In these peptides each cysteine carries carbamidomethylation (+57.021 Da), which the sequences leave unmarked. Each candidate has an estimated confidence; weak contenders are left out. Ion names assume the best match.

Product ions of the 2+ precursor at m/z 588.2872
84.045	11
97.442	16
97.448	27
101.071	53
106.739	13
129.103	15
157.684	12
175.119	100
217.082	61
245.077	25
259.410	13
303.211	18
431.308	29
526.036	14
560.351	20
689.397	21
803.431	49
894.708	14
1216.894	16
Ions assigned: {"175.12": "y1 +R", "303.21": "y2 +K", "431.31": "y3 +K", "560.35": "y4 +E", "689.40": "y5 +E", "803.43": "y6 +N", "245.08": "b2 +DE", "217.08": "a2", "84.05": "Imm-E-18", "101.07": "Imm-Q"}
Rank 1: DEQNEEKKR [firm, 99%]
Modifications: none
Formula: C46H78N16O20
Monoisotopic mass: 1174.5578 Da
Mass error: +1.7 ppm
Cleavages seen: 7 of 8
Organism: Mus musculus
Stretches of unproven order: D1-E2

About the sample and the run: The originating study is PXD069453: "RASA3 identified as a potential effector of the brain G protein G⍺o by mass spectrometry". Sample from Mus musculus. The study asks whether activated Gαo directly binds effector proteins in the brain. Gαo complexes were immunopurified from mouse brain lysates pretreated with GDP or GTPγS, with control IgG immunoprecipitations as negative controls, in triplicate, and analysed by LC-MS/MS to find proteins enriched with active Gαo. Experimental condition: material: whole brain lysate immunoprecipitate; treatment: control IgG IP; extract: gel plug in-gel tryptic digest. Digestion: trypsin. MS instrument: Q Exactive Plus | fragmentation: HCD.